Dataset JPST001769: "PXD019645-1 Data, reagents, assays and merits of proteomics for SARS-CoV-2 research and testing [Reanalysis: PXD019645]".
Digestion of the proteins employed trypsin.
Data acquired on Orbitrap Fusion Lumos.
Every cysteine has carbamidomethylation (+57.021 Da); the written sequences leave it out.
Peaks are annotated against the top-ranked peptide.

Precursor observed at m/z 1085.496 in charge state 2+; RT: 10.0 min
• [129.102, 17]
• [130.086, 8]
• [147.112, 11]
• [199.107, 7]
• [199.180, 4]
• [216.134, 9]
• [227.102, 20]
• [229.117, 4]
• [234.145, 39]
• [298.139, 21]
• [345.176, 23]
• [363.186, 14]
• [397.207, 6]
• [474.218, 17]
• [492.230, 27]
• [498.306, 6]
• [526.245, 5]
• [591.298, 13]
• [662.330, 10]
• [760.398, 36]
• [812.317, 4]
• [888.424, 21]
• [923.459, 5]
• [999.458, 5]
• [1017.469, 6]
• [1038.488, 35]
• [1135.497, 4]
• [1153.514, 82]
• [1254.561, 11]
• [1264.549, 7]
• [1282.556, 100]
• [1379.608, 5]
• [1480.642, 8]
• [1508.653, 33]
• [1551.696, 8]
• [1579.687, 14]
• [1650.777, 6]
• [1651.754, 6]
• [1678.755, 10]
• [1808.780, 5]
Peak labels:
1282.556  b10
1153.514  b9
234.145  y2
760.398  b6
1038.488  b8
1508.653  b12
492.230  y4
345.176  y3-H2O
888.424  y8
298.139  internal PEA
227.102  internal EP
129.102  y1-H2O
474.218  y4-H2O
1579.687  b13
363.186  y3
591.298  y5
147.112  y1
1254.561  a10
662.330  y6
1678.755  b14
216.134  y2-H2O
130.086  y1-NH3
1551.696  a13
199.107  internal EP-CO
1264.549  b10-H2O
498.306  b4
1017.469  y9
397.207  internal PEAV
1379.608  b11
923.459  b7
526.245  internal PEAVE
999.458  y9-H2O
229.117  internal LD
199.180  a2
1135.497  b9-H2O
Peptide matches:
  LLDRFDYDDEPEAVEESK (prob. 99%)
PTMs: none
Calculated mass: 2168.9750 Da
Backbone bonds with an ion: 13 of 17